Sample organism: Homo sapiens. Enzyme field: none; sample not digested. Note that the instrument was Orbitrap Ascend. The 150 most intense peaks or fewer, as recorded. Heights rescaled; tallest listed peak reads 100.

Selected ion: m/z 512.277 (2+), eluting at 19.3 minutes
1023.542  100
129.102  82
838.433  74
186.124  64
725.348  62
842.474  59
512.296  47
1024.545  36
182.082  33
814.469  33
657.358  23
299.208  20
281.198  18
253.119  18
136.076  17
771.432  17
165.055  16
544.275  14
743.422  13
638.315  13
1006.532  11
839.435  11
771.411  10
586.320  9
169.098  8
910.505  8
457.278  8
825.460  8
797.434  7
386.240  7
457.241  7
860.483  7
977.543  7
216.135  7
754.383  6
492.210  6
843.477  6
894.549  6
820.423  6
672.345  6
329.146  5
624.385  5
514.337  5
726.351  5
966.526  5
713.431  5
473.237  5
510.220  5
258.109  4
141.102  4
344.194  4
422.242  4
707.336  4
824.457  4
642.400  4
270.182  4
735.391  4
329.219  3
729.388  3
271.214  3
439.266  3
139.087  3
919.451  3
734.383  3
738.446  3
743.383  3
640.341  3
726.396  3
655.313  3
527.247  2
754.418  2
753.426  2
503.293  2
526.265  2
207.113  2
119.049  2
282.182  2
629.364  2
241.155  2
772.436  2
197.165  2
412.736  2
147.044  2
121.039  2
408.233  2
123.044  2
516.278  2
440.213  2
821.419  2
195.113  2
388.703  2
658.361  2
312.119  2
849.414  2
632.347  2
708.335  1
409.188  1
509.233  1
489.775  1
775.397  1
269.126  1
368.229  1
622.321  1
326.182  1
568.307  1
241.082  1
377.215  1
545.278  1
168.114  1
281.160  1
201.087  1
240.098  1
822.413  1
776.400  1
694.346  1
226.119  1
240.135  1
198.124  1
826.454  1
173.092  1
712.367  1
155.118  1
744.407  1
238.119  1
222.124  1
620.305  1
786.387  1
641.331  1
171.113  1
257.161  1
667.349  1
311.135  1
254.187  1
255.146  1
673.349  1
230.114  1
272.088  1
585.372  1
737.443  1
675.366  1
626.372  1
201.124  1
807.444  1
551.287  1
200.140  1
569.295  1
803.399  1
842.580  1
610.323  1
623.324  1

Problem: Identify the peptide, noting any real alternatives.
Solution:
* GKISKQEAY | high, 99%

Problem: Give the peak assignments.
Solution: 136.08 = Y immonium | 168.11 = b(2)-18 | 169.10 = b(2)-17 | 173.09 = EA-28 internal | 182.08 = y(1) | 186.12 = b(2) | 198.12 = SK-18 internal | 201.09 = EA internal | 201.12 = IS internal | 216.14 = SK internal | 230.11 = QE-28 internal | 240.10 = QE-18 internal | 253.12 = y(2) | 257.16 = KQ internal | 258.11 = QE internal | 271.21 = a(3) | 281.20 = b(3)-18 | 282.18 = b(3)-17 | 299.21 = b(3) | 311.14 = QEA-18 internal | 326.18 = SKQ-18 internal | 329.15 = QEA internal | 329.22 = KIS internal | 344.19 = SKQ internal | 368.23 = b(4)-18 | 377.22 = b(7)-18(2+) | 386.24 = b(4) | 412.74 = b(8)-18(2+) | 457.24 = KQEA internal | 457.28 = ISKQ internal | 473.24 = SKQE internal | 492.21 = y(4)-18 | 510.22 = y(4) | 514.34 = b(5) | 620.31 = y(5)-18 | 624.39 = b(6)-18 | 638.32 = y(5) | 642.40 = b(6) | 707.34 = y(6)-18 | 708.34 = y(6)-18 13C | 725.35 = y(6) | 726.35 = y(6) 13C | 753.43 = b(7)-18 | 754.42 = b(7)-17 | 771.43 = b(7) | 772.44 = b(7) 13C | 820.42 = y(7)-18 | 821.42 = y(7)-18 13C | 824.46 = b(8)-18 | 838.43 = y(7) | 839.44 = y(7) 13C | 842.47 = b(8) | 843.48 = b(8) 13C | 966.53 = y(8) | 1023.54 = parent | 1024.55 = parent 13C

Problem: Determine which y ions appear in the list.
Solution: y1, y2, y4, y5, y6, y7 and y8.

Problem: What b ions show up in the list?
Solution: b2, b3, b4, b5, b6, b7 and b8.